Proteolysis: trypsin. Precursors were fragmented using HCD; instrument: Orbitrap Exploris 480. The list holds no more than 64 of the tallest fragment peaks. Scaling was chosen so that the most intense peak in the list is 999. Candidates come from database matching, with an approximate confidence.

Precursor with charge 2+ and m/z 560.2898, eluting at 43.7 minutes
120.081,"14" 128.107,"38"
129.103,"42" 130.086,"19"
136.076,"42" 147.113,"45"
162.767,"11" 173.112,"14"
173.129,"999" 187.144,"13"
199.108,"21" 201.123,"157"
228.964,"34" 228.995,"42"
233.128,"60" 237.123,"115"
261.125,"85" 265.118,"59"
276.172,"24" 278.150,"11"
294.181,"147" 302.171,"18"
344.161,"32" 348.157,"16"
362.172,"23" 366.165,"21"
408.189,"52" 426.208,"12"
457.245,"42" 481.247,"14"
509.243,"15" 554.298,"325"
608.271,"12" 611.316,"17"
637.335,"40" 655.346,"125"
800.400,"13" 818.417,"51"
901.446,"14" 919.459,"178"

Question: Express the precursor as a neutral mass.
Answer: It is 1118.565 Da, since (m/z − 1.00728) × 2 gives that value.

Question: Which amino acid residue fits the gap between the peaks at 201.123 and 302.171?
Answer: A gap of 101.048 fits threonine (T), residue mass 101.048.

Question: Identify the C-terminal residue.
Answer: It is lysine (K).

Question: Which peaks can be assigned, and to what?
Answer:
| m/z | ion |
|---|---|
| 147.113 | y1 +K |
| 294.181 | y2 +F |
| 457.245 | y3 +Y |
| 554.298 | y4 +P |
| 655.346 | y5 +T |
| 818.417 | y6 +Y |
| 919.459 | y7 +T |
| 201.123 | b2 +SI |
| 302.171 | b3 +T |
| 129.103 | y1-H2O |
| 130.086 | y1-NH3 |
| 276.172 | y2-H2O |
| 637.335 | y5-H2O |
| 800.400 | y6-H2O |
| 901.446 | y7-H2O |
| 173.129 | a2 |
| 199.108 | int. TP |
| 233.128 | int. PY-CO |
| 237.123 | int. TY-CO |
| 261.125 | int. PY |
| 265.118 | int. TY |
| 344.161 | int. YTP-H2O |
| 348.157 | int. TYT-H2O |
| 362.172 | int. YTP |
| 366.165 | int. TYT |
| 408.189 | int. PYF |
| 509.243 | int. TPYF |
| 120.081 | Imm-F |
| 136.076 | Imm-Y |

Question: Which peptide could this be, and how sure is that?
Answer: SITYTPYFK, confident

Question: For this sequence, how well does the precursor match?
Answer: The mass error is +0.2 ppm, as the calculated m/z is 560.2897.

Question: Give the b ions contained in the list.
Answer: b2 and b3.

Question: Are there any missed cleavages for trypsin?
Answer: It has none.